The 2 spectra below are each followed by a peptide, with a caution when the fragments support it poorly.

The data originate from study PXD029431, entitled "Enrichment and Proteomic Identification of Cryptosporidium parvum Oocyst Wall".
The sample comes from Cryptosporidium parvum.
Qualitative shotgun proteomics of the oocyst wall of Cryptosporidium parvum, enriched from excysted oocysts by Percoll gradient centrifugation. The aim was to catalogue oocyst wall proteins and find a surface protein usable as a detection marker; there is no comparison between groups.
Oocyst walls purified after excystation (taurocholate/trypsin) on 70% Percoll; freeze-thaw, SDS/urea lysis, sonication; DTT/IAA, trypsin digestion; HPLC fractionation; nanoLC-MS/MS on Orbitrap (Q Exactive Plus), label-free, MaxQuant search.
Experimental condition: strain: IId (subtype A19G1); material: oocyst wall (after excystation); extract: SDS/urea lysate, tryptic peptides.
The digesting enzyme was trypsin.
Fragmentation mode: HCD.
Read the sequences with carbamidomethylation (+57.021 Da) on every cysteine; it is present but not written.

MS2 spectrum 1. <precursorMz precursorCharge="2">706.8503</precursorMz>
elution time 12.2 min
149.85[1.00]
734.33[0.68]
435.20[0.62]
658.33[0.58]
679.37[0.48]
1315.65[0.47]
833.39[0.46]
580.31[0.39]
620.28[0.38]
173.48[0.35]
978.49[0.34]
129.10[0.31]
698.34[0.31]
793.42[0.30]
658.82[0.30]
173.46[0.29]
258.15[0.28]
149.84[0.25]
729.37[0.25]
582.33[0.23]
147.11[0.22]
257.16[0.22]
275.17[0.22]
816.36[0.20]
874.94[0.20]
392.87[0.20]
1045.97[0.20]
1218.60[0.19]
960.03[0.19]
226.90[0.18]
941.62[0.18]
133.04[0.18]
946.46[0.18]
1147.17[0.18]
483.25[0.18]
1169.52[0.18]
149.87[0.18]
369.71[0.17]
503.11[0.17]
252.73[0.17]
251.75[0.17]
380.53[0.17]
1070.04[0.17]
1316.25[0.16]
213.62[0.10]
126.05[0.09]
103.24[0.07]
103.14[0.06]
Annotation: 147.11 y1, 275.17 y2, 435.20 y3, 620.28 y5, 734.33 y6, 833.39 y7, 1218.60 y11, 1315.65 y12, 658.33 y12++, 580.31 b6, 679.37 b7, 793.42 b8, 978.49 b10, 129.10 y1-H2O, 257.16 y2-H2O, 258.15 y2-NH3, 816.36 y7-NH3, 698.34 p-NH3++, 483.25 PGTNL internal, 133.04 C(cam) immonium
Candidate: PPGTNLVNGQCQK - 99%
Neutral mass: 1411.686 Da

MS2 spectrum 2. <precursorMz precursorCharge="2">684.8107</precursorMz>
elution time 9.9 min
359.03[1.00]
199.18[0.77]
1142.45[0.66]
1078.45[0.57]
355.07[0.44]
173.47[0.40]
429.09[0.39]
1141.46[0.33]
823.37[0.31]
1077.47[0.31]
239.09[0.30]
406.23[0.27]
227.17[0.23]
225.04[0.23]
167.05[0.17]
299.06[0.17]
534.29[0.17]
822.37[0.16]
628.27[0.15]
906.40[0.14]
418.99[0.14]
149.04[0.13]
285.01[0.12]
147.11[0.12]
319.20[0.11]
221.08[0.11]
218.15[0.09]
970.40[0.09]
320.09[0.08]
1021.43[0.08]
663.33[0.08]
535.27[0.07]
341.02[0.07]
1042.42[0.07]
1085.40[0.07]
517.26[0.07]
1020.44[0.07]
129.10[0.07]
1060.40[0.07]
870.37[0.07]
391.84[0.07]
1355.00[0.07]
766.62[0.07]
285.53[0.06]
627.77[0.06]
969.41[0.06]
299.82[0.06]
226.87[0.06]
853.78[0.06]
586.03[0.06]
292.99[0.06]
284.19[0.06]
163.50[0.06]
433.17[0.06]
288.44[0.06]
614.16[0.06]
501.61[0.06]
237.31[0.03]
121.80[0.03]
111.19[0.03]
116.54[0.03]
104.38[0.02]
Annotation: 147.11 y1, 218.15 y2, 319.20 y3, 406.23 y4, 534.29 y5, 663.33 y6, 823.37 y7, 970.40 y8, 1142.45 y10, 628.27 y11++, 227.17 b2, 284.19 b3, 129.10 y1-H2O, 517.26 y5-NH3, 1078.45 y10-CH4SO, 199.18 a2, 320.09 GDM[Oxidation] internal, 433.17 LGDM[Oxidation] internal
Candidate: LLGDM[Oxidation]CQ[Deamidated]QSTAK - 60%; alternatively LLGDM[Oxidation]CQQ[Deamidated]STAK - 35%
Neutral mass: 1367.607 Da